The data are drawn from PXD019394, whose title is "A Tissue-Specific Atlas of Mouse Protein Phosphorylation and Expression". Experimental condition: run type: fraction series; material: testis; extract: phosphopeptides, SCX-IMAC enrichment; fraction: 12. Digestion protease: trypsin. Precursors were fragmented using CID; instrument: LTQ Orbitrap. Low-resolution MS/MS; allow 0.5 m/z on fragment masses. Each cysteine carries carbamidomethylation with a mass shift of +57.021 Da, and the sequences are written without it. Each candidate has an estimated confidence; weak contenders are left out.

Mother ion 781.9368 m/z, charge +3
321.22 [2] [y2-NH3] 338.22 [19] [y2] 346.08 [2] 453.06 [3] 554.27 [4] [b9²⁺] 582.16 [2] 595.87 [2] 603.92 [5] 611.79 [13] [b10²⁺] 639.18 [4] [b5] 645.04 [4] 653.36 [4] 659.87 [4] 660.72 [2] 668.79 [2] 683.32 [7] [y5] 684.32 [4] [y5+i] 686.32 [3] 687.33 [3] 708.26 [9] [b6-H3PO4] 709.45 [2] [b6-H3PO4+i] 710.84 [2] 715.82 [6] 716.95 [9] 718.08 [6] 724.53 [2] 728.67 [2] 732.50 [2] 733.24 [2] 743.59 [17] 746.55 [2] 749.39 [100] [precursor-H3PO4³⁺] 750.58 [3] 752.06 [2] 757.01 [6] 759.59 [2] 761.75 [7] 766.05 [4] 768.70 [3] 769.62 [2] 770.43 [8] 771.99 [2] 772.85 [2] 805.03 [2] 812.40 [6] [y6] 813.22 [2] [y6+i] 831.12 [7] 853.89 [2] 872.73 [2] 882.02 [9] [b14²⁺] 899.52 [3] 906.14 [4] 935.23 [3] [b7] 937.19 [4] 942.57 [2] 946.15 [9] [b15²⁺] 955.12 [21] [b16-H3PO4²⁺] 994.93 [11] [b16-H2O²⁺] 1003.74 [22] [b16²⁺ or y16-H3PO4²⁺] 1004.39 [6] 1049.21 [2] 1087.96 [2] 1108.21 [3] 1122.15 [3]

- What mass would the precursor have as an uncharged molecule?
  2342.789 Da, i.e. (m/z − 1.00728) × 3.

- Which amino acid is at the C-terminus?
  It is arginine (R).

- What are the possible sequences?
  [Gln->pyro-Glu]-QKFHDS[Phospho]EGDDT[Phospho]EETEDYR (high, 98%)

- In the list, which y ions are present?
  y2, y5 and y6.

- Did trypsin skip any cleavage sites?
  missed=1; after K2.